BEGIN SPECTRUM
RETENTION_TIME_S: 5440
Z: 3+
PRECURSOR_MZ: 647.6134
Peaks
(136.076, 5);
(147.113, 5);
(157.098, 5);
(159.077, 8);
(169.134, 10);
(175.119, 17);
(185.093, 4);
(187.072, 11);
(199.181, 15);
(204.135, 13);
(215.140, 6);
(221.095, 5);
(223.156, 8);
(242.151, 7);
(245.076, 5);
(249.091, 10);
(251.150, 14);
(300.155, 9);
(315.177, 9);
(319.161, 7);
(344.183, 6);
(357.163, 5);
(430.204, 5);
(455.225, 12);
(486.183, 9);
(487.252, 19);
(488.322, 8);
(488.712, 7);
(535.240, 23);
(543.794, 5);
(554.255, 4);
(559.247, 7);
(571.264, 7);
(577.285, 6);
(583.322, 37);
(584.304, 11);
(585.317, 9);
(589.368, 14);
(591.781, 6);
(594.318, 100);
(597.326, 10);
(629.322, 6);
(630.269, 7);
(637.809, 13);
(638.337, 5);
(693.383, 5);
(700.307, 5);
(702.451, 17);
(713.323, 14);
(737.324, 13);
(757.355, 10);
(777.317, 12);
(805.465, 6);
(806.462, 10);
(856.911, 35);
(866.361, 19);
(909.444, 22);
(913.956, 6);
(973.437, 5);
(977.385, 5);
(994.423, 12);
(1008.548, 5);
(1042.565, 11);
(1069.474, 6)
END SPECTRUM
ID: no reliable match
Observed mass: 1939.818 Da

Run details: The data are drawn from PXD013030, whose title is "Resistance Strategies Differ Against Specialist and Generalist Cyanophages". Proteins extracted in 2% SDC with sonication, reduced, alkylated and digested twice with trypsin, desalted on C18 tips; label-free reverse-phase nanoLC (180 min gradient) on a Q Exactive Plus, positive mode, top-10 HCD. Digestion was done with trypsin. Fragmentation = HCD.